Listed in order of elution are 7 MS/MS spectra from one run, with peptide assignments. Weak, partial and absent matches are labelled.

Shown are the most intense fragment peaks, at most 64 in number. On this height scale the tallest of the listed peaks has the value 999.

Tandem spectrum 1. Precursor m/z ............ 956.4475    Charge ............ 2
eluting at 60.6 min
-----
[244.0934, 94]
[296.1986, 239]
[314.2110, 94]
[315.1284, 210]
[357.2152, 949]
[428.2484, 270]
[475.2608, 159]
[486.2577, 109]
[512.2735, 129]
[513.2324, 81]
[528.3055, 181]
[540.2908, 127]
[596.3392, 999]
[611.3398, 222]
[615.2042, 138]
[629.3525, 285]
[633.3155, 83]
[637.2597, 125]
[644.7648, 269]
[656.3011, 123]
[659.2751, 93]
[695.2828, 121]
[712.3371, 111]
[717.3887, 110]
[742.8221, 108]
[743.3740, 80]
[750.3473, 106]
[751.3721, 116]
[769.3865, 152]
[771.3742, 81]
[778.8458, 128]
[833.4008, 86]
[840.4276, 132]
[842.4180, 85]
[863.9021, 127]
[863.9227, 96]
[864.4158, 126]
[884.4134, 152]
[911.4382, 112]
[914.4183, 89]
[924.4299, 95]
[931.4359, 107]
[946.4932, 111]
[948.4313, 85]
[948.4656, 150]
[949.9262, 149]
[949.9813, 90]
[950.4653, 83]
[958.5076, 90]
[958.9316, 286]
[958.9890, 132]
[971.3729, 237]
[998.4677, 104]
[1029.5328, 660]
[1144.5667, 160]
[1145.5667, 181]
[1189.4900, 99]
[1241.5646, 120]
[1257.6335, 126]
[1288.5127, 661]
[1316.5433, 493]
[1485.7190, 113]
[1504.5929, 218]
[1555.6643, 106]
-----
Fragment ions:
  357.2152 y3
  428.2484 y4
  596.3392 y6
  633.3155 b5-NH3
  742.8221 b13^2+
  950.4653 b7
  1316.5433 b11
  1555.6643 b14
Peptide candidates:
* WLNVHYHC[+47.9847]SGAPAAPLQ	0.35

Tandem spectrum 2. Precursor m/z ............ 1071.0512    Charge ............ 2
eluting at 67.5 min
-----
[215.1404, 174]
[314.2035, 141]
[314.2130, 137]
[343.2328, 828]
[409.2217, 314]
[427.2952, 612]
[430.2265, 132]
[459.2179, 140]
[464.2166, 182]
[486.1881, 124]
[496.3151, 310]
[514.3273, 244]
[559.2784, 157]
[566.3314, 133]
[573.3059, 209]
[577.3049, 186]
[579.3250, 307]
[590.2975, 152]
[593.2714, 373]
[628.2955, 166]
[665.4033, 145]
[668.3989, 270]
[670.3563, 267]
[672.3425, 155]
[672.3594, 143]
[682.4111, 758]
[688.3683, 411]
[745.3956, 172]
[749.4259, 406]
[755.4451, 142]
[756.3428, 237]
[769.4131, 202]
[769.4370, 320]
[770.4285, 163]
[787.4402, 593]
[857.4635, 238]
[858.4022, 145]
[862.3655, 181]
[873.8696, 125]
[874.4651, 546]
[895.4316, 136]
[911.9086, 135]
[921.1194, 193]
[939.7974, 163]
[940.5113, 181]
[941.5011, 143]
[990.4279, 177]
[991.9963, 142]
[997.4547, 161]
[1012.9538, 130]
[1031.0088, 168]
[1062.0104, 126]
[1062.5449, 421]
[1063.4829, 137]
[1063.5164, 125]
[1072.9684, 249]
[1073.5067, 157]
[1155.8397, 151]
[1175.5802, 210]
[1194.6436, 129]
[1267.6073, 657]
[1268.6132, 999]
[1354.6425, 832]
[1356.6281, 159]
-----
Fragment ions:
  215.1404 b2
  314.2035 b3
  343.2328 y3
  427.2952 b4
  496.3151 b5-H2O
  514.3273 b5
  668.3989 y6
  670.3563 b6-H2O
  688.3683 b6
  769.4370 b7-H2O
  787.4402 b7
  874.4651 b8
  940.5113 y9
  1062.5449 precursor-NH3^2+
  1267.6073 y12
  1268.6132 y12 isotope
  1354.6425 y13
Peptide candidates:
* TLVLSC[+71.0371]VSPDN[+0.9840]ANSPEVPVK	0.75
* TLVLSC[+71.0371]VSPDNAN[+0.9840]SPEVPVK	0.20
Same sequence; the site is what is uncertain.

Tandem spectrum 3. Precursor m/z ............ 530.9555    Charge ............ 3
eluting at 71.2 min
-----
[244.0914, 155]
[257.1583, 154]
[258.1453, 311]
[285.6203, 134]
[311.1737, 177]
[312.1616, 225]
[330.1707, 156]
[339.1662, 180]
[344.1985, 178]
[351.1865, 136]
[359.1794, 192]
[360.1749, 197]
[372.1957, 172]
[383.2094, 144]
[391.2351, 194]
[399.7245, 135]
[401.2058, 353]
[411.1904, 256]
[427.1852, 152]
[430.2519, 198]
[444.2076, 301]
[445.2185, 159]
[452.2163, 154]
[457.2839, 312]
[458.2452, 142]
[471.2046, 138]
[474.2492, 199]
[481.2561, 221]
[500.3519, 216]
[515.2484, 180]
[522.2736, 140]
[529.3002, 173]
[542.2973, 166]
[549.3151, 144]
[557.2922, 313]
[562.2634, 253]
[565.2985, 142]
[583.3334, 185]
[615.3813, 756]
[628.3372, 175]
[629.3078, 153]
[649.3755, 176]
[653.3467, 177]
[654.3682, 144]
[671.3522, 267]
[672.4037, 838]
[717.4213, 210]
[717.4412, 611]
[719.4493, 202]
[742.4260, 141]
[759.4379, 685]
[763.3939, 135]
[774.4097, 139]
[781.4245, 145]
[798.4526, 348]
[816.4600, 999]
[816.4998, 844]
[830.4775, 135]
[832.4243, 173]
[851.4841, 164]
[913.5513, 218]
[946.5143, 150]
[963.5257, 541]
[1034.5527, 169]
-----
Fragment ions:
  244.0914 internal EN
  257.1583 y2-H2O
  258.1453 y2-NH3
  312.1616 b3-H2O
  330.1707 b3
  399.7245 y9-H2O^2+
  427.1852 b4-NH3
  444.2076 b4
  529.3002 a5
  557.2922 b5
  615.3813 y6
  628.3372 b6
  672.4037 y7
  759.4379 y8
  798.4526 y9-H2O
  816.4600 y9
  832.4243 b8
  946.5143 y10-NH3
  963.5257 y10
  1034.5527 y11
Peptide candidates:
* SIENIAFGSGGGLLQK	0.99
Modified residues: none
Precursor mass error: +2.1 ppm
Explained intensity: 43%

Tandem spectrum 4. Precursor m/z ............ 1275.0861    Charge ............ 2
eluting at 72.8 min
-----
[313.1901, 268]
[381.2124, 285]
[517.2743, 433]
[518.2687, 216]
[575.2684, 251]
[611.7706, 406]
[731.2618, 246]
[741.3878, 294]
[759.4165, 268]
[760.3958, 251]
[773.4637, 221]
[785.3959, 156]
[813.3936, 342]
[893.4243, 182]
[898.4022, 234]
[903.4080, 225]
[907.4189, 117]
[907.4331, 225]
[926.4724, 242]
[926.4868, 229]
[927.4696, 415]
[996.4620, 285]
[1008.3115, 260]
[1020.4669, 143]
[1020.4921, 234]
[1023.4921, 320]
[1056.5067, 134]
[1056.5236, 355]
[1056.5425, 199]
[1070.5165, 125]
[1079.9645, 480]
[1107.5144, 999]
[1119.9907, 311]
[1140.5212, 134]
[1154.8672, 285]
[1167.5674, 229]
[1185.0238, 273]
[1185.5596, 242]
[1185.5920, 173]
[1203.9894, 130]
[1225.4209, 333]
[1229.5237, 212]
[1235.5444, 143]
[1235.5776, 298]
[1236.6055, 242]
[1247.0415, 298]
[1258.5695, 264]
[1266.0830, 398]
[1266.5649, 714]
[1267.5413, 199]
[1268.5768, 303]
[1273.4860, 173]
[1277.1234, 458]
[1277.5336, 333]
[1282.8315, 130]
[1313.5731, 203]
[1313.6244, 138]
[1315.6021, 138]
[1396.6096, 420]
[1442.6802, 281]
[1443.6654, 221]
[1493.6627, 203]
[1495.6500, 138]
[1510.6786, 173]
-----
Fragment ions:
  313.1901 b3
  517.2743 y4
  741.3878 y6-H2O
  813.3936 b7
  926.4868 b8
  1020.4669 y8
  1107.5144 y9
  1235.5776 y10
  1266.0830 precursor-NH3^2+
  1313.6244 b11
  1493.6627 y12
  1510.6786 b13-H2O
Peptide candidates:
* IAQLEEELEEEQSNM[+15.9949]ELLNDR via the M+1 peak	0.55

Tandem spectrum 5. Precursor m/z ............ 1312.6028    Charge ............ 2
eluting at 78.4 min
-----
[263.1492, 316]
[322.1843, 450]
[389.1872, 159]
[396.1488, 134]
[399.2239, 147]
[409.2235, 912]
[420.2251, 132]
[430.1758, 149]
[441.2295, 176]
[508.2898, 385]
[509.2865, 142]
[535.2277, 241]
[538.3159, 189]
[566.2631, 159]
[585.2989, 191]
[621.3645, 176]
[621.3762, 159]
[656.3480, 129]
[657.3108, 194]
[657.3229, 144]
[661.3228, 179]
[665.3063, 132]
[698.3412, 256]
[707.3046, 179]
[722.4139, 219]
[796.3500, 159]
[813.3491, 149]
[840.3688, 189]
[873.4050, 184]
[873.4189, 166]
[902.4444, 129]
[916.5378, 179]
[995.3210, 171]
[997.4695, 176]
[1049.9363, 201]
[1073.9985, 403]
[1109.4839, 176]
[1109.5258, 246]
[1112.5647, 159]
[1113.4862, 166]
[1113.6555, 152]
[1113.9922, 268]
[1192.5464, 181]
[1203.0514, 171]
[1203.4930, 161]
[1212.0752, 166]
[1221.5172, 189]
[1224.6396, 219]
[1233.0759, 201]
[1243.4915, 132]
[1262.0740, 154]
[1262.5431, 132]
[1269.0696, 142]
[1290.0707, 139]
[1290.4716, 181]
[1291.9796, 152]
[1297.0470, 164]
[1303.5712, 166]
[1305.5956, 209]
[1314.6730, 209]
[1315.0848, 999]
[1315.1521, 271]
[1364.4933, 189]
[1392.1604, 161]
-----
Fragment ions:
  322.1843 y2
  399.2239 b4
  409.2235 y3
  508.2898 y4
  621.3762 y5
  698.3412 b7
  722.4139 y6
  813.3491 b8
  873.4189 y7
  1049.9363 b19-H2O^2+
  1109.5258 y9
  1113.4862 y19^2+
  1113.9922 y19^2+ isotope
  1303.5712 precursor-H2O^2+
Peptide candidates:
* LGVEPSDDDC[+71.0371]VSVQHVC[+47.9847]TIVSFR	0.40

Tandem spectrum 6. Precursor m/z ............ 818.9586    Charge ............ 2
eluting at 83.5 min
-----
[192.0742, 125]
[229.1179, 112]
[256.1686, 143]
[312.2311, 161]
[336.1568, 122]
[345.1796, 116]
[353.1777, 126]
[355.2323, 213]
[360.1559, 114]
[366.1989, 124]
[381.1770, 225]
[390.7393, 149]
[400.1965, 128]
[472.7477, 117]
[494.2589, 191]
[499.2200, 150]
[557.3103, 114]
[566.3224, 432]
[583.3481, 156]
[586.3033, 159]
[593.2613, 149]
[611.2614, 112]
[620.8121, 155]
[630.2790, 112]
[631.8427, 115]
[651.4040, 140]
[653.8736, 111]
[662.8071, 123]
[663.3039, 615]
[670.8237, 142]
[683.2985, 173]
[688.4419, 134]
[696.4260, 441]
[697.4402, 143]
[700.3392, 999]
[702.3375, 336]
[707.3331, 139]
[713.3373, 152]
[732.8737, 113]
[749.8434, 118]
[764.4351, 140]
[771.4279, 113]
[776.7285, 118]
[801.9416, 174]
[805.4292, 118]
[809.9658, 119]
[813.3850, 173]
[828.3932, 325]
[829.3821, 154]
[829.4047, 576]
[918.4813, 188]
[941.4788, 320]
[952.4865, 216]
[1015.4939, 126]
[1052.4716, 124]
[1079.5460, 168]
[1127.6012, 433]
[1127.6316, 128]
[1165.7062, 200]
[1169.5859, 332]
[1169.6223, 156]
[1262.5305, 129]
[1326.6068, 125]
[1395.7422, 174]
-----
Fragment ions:
  355.2323 b3
  566.3224 b5-NH3
  583.3481 b5
  696.4260 b6
  700.3392 y6
  828.3932 y7
  941.4788 y8
  1169.5859 y10
  1395.7422 y12
Peptide candidates:
* QLLLDILQPQQN[+0.9840]GR	0.70
* QLLLDILQPQQ[+0.9840]NGR	0.15
* QLLLDILQPQ[+0.9840]QNGR	0.10
Same sequence; the site is what is uncertain.

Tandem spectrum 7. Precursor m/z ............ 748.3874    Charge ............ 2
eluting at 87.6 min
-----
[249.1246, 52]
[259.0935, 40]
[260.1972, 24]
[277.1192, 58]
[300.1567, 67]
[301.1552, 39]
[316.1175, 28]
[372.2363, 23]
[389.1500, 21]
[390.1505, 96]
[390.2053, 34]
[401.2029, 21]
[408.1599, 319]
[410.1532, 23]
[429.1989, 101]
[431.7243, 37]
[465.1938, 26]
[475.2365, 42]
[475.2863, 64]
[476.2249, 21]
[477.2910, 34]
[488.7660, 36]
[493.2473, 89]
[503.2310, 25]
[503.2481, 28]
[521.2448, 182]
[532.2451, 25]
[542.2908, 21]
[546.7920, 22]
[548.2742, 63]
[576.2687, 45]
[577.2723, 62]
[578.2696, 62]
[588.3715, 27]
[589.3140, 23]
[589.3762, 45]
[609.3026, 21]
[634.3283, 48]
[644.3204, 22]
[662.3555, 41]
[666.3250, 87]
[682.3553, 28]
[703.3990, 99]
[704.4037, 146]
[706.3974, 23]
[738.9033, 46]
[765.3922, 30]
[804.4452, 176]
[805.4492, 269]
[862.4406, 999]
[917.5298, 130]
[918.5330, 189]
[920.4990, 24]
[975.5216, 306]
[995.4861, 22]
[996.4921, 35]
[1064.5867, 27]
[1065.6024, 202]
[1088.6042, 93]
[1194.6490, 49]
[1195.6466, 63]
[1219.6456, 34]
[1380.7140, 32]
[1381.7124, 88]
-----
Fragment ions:
  249.1246 a2
  277.1192 b2
  390.1505 b3-H2O
  408.1599 b3
  431.7243 y8^2+
  493.2473 a4
  503.2310 b4-H2O
  521.2448 b4
  609.3026 y5
  634.3283 b5
  666.3250 y6
  765.3922 y7
  862.4406 y8
  975.5216 y9
  1088.6042 y10
  1219.6456 y11
Peptide candidates:
* EFMILPVGAESFR	0.99
Modified residues: none
Precursor mass error: +4.1 ppm
Explained intensity: 47%

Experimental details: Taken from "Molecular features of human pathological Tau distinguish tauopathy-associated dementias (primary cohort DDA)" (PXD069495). In terms of species, the sample is from Homo sapiens. Conditions of this sample: material: cerebral cortex; clinical group: Alzheimer disease; extract: sarkosyl-insoluble fraction. The enzyme used for digestion was trypsin. Measurements were performed with timsTOF Pro as the instrument.